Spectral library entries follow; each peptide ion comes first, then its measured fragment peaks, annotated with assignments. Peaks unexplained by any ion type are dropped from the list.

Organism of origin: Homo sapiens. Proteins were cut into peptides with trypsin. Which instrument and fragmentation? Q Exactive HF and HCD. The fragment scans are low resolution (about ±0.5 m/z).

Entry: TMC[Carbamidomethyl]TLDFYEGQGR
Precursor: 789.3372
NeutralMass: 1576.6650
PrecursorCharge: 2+
Peak m/z	I(rel)	Annotation
856.43	100	y7
971.43	92	y8
157.06	82	y1-H2O
417.25	67	y4
1084.50	67	y9
205.07	59	a2
1185.62	55	y10
709.35	53	y6
1345.61	50	y11
175.13	44	y1
233.12	33	b2
851.45	26	b7-H2O
136.15	25	Imm-Y
215.11	22	b2-H2O or y2-NH3
546.35	21	y5
375.21	19	b3-H2O
857.44	17	y7 13C
393.13	15	b3
232.19	14	y2
528.25	12	y5-H2O
972.48	11	y8 13C
476.18	10	b4-H2O
$$$$
How sure: firm, 99%

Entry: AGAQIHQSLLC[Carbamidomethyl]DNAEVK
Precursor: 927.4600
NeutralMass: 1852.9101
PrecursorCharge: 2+
Peak m/z	I(rel)	Annotation
129.19	100	b2
147.16	89	y1
200.11	87	b3
328.24	87	b4
246.30	73	y2
578.27	67	b6
863.50	57	y15²⁺
1019.57	44	b10
375.39	44	y3
793.37	42	b8
1148.54	41	y10
835.46	40	y7
906.53	37	b9
560.26	37	y5
446.41	35	y4
706.19	34	b7
675.33	31	y6
888.54	30	b9-H2O
300.16	29	a4
948.34	22	y8
1294.78	22	b12
1002.57	20	b10-NH3
$$$$
How sure: firm, 99%

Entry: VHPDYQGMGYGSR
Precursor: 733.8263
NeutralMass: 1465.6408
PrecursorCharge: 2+
Peak m/z	I(rel)	Annotation
1230.56	100	y11
237.16	57	b2
1018.45	44	y9
209.23	24	a2
1231.56	23	y11 13C
521.25	21	y5-H2O
727.35	15	y7
1133.49	13	y10
855.36	9	y8
1019.52	7	y9 13C
175.26	7	y1
302.16	6	y3-NH3
464.24	6	y4-H2O
539.26	6	y5
431.17	5	b4-H2O
1213.47	5	y11-NH3
1212.50	5	y11-H2O
136.17	4	Imm-Y
670.42	4	y6
838.38	4	y8-NH3
319.17	3	y3
1116.49	3	y10-NH3
1134.54	3	y10 13C
482.25	3	y4
710.28	2	y7-NH3
$$$$
How sure: firm, 99%

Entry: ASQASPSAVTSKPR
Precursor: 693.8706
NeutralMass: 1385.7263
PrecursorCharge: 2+
Peak m/z	I(rel)	Annotation
942.58	100	y9
943.60	56	y9 13C
1029.64	37	y10
417.18	31	a5
588.38	28	y5
1030.69	22	y10 13C
287.20	21	b3
612.34	21	b7-NH3
1100.70	17	y11
272.21	16	y2
1101.67	14	y11 13C
687.41	13	y6
845.51	12	y8
925.54	11	y9-NH3
330.18	9	a4
589.32	9	y5 13C
340.18	9	b4-H2O
758.56	9	y7
487.42	8	y4
445.27	8	b5
159.15	6	b2
$$$$
How sure: firm, 99%

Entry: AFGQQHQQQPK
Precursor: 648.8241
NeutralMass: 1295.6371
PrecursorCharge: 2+
Peak m/z	I(rel)	Annotation
244.19	100	y2
191.18	58	a2
765.43	35	y6
219.10	32	b2
355.27	29	y3-NH3
539.86	22	y9²⁺
226.20	22	y2-H2O
129.13	22	y1-H2O
925.44	21	b8
628.40	20	y5
640.15	20	parent-H2O²⁺
1053.59	19	b9
354.26	18	y3-H2O
893.53	18	y7
1078.63	18	y9
147.16	17	y1
613.37	16	y10²⁺
797.31	14	b7
372.21	14	y3
500.34	13	y4
120.25	13	Imm-F
669.39	13	b6
876.51	10	y7-NH3
1061.54	10	y9-NH3
1079.61	10	y9 13C
766.55	9	y6 13C
376.22	9	a4
1004.56	8	y8-NH3
404.21	8	b4
276.19	7	b3
926.63	7	b8 13C
248.11	6	a3
$$$$
How sure: firm, 99%